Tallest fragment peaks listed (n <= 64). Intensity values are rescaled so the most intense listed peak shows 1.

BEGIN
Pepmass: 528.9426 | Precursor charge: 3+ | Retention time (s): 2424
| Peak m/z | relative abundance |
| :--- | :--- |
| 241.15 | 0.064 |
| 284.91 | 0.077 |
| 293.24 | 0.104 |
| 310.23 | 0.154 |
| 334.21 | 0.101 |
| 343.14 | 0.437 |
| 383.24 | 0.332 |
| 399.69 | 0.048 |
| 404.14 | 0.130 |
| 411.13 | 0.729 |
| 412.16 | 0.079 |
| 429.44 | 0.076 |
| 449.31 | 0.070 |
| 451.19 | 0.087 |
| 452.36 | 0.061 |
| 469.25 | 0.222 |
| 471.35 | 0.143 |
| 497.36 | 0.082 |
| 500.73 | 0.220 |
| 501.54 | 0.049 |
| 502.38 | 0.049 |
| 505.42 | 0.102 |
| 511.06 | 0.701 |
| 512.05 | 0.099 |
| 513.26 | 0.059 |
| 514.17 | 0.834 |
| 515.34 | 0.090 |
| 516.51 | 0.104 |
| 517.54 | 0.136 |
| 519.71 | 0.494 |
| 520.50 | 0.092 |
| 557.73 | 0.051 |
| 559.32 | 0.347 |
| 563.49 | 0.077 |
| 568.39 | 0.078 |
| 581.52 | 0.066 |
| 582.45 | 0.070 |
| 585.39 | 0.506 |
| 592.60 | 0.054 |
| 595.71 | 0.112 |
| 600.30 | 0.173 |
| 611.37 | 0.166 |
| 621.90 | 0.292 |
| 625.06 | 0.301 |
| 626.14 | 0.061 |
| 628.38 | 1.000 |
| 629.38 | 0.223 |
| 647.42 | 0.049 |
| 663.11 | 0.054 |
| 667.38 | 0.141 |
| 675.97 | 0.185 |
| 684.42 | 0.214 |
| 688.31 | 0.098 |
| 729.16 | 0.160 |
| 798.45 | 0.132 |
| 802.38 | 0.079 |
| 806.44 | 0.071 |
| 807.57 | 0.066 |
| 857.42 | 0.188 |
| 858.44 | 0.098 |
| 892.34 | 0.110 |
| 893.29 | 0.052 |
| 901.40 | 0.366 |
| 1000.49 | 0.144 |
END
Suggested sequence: AYGPGLEGGVVNQPAR
Posterior probability: 99%
Chemical formula: C69H109N21O22
Mass error: +0.2 ppm
Matched intensity: 36%
Bond coverage: 9 of 15
Neutral mass: 1583.806 Da
Order taken from the database: A1-Y2, P4-L6, P14-R16
Matched peaks:
- y3+, 343.14
- y4+, 471.35
- y5+, 585.39
- y5++, 293.24
- y6+, 684.42
- y9++, 449.31
- y10++, 514.17
- y13++, 647.42
- y14++, 675.97
- b6+, 559.32
- b7+, 688.31
- b9+, 802.38
- b10+, 901.40
- b10++, 451.19
- b11+, 1000.49
- b11++, 500.73
- b12++, 557.73
- b13++, 621.90
- y5-NH3+, 568.39

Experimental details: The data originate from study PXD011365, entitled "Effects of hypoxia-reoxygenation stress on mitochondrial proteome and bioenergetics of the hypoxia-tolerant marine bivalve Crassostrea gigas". Organism of origin: Magallana gigas. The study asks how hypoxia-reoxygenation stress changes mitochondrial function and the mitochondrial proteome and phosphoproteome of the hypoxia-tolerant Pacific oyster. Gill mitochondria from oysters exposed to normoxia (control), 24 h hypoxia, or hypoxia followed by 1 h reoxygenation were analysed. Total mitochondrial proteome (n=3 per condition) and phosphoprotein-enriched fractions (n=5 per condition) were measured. Sample details: material: gill mitochondria. Proteins were cut into peptides with trypsin. Ions fragmented via CID. Fragment m/z values are accurate only to about 0.5.